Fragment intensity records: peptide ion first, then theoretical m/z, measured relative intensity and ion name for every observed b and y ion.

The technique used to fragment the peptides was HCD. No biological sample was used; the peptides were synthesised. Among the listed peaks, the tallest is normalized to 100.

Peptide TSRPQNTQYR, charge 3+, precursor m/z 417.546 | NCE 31
  m/z 175.119: 31 y1
  m/z 338.182: 36 y2
  m/z 466.241: 45 y3
  m/z 531.776: 60 y8 2+
  m/z 567.289: 81 y4
  m/z 570.299: 39 b5
  m/z 575.292: 100 y9 2+
  m/z 681.331: 25 y5
  m/z 684.342: 18 b6

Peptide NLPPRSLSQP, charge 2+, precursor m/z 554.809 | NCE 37
  m/z 116.071: 43 y1
  m/z 228.134: 10 b2
  m/z 325.187: 8 b3
  m/z 441.246: 6 y8 2+
  m/z 784.431: 36 y7
  m/z 865.489: 19 b8
  m/z 881.484: 100 y8

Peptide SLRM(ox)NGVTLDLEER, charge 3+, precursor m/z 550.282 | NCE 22
  m/z 175.119: 3 y1
  m/z 201.123: 8 b2
  m/z 304.162: 3 y2
  m/z 331.161: 3 y5 2+
  m/z 338.166: 12 b6 2+
  m/z 387.700: 39 b7 2+
  m/z 387.703: 39 y6 2+
  m/z 433.204: 14 y3
  m/z 438.224: 52 b8 2+
  m/z 438.227: 52 y7 2+
  m/z 494.766: 10 b9 2+
  m/z 546.288: 26 y4
  m/z 552.279: 18 b10 2+
  m/z 661.315: 76 y5
  m/z 675.324: 23 b6
  m/z 724.862: 6 y12 2+
  m/z 774.393: 80 b7
  m/z 774.399: 80 y6
  m/z 875.440: 100 b8
  m/z 875.447: 100 y7

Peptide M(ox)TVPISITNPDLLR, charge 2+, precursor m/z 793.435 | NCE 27
  m/z 175.119: 2 y1
  m/z 249.090: 95 b2
  m/z 288.203: 2 y2
  m/z 348.159: 86 b3
  m/z 401.287: 6 y3
  m/z 445.212: 1 b4
  m/z 514.790: 1 y9 2+
  m/z 516.314: 1 y4
  m/z 558.296: 3 b5
  m/z 571.332: 1 y10 2+
  m/z 613.367: 10 y5
  m/z 619.859: 25 y11 2+
  m/z 645.328: 1 b6
  m/z 669.393: 7 y12 2+
  m/z 727.410: 4 y6
  m/z 758.412: 1 b7
  m/z 828.457: 12 y7
  m/z 859.459: 1 b8
  m/z 941.541: 5 y8
  m/z 973.502: 1 b9
  m/z 1028.573: 19 y9
  m/z 1141.658: 3 y10
  m/z 1238.710: 100 y11
  m/z 1337.779: 2 y12
  m/z 1438.826: 1 y13

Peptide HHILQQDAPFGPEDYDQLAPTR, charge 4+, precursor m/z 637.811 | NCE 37
  m/z 175.119: 26 y1
  m/z 187.113: 13 y3 2+
  m/z 222.632: 2 y4 2+
  m/z 251.150: 18 b4 2+
  m/z 275.125: 4 b2
  m/z 276.167: 8 y2
  m/z 315.180: 3 b5 2+
  m/z 373.219: 76 y3
  m/z 379.209: 7 b6 2+
  m/z 388.209: 21 b3
  m/z 436.722: 22 b7 2+
  m/z 444.257: 100 y4
  m/z 472.241: 25 b8 2+
  m/z 501.293: 9 b4
  m/z 520.767: 12 b9 2+
  m/z 529.251: 1 b14 3+
  m/z 557.341: 51 y5
  m/z 594.301: 4 b10 2+
  m/z 622.812: 12 b11 2+
  m/z 629.352: 12 b5
  m/z 685.399: 24 y6
  m/z 757.410: 6 b6
  m/z 793.373: 4 b14 2+
  m/z 800.426: 22 y7
  m/z 872.437: 17 b7
  m/z 943.474: 40 b8
  m/z 963.489: 7 y8
  m/z 1078.516: 6 y9
  m/z 1187.596: 9 b10
  m/z 1207.559: 2 y10
  m/z 1244.617: 6 b11
  m/z 1304.612: 2 y11
  m/z 1361.633: 2 y12

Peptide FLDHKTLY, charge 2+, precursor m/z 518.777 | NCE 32
  m/z 182.081: 100 y1
  m/z 261.160: 39 b2
  m/z 295.165: 23 y2
  m/z 321.174: 2 b5 2+
  m/z 331.187: 27 y5 2+
  m/z 371.698: 17 b6 2+
  m/z 376.187: 12 b3
  m/z 388.701: 41 y6 2+
  m/z 396.213: 2 y3
  m/z 428.240: 36 b7 2+
  m/z 445.243: 55 y7 2+
  m/z 513.246: 18 b4
  m/z 524.308: 38 y4
  m/z 641.341: 33 b5
  m/z 661.367: 39 y5
  m/z 742.388: 33 b6
  m/z 776.394: 60 y6
  m/z 855.472: 14 b7
  m/z 889.478: 13 y7

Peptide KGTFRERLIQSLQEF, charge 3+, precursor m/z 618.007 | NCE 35
  m/z 166.086: 100 y1
  m/z 186.124: 1 b2
  m/z 287.171: 1 b3
  m/z 295.129: 3 y2
  m/z 423.187: 1 y3
  m/z 434.240: 4 b4
  m/z 438.246: 3 b7 2+
  m/z 494.788: 2 b8 2+
  m/z 551.330: 4 b9 2+
  m/z 590.341: 1 b5
  m/z 615.359: 11 b10 2+
  m/z 658.875: 38 b11 2+
  m/z 715.417: 55 b12 2+
  m/z 719.383: 1 b6
  m/z 779.447: 67 b13 2+
  m/z 833.949: 1 y13 2+
  m/z 843.968: 34 b14 2+
  m/z 862.460: 3 y14 2+
  m/z 875.485: 1 b7

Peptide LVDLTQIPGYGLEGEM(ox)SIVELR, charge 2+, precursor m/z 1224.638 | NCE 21
  m/z 175.119: 3 y1
  m/z 288.203: 2 y2
  m/z 328.187: 2 b3
  m/z 417.246: 6 y3
  m/z 441.271: 3 b4
  m/z 516.314: 5 y4
  m/z 542.318: 4 b5
  m/z 629.398: 1 y5
  m/z 670.377: 22 b6
  m/z 716.430: 2 y6
  m/z 783.461: 77 b7
  m/z 833.411: 8 y15 2+
  m/z 863.466: 2 y7
  m/z 880.514: 1 b8
  m/z 889.953: 3 y16 2+
  m/z 937.535: 1 b9
  m/z 953.983: 2 y17 2+
  m/z 992.508: 1 y8
  m/z 1004.506: 3 y18 2+
  m/z 1049.530: 5 y9
  m/z 1061.048: 2 y19 2+
  m/z 1100.599: 8 b10
  m/z 1118.562: 2 y20 2+
  m/z 1157.620: 1 b11
  m/z 1178.572: 3 y10
  m/z 1270.704: 2 b12
  m/z 1291.656: 2 y11
  m/z 1348.678: 12 y12
  m/z 1399.747: 2 b13
  m/z 1511.741: 1 y13
  m/z 1568.762: 2 y14
  m/z 1585.811: 1 b15
  m/z 1665.815: 100 y15
  m/z 1732.846: 1 b16
  m/z 1778.899: 7 y16
  m/z 1906.958: 2 y17
  m/z 1932.962: 1 b18